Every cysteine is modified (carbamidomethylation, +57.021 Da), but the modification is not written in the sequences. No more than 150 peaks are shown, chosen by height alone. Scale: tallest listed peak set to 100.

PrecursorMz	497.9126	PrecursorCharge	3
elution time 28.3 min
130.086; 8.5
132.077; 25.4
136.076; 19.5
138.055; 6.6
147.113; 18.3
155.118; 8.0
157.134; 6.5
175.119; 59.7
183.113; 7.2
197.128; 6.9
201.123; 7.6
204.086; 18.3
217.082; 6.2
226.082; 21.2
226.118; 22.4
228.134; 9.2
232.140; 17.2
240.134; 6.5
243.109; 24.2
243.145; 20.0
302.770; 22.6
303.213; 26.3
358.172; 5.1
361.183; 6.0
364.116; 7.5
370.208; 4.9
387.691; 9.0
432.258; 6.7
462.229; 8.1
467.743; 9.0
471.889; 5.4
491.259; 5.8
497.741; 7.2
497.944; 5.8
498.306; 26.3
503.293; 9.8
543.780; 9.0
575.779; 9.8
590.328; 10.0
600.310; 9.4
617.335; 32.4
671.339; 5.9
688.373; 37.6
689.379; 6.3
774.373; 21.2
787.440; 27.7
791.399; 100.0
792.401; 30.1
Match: NQVSEM[Oxidation]VANAEKR
Chance of being right: 99%
Other candidates: none close
Theoretical neutral mass: 1490.7147 Da
Bonds covered: 10 of 12
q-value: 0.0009
Peak assignments:
y1 175.119
y2 303.213
y3 432.258
y4 503.293
y5 617.335
y6 688.373
y7 787.440
y8(2+) 467.743
y10(2+) 575.779
b2 243.109
y4-18(2+) 243.145
y5-17 600.310
y10-64(2+) 543.780
b2-17 226.082
SE internal 217.082
QV internal 228.134
SEM[Oxidation] internal 364.116
y6 M+1 689.379

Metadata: Proteins were cut into peptides with trypsin. Source instrument: Q Exactive.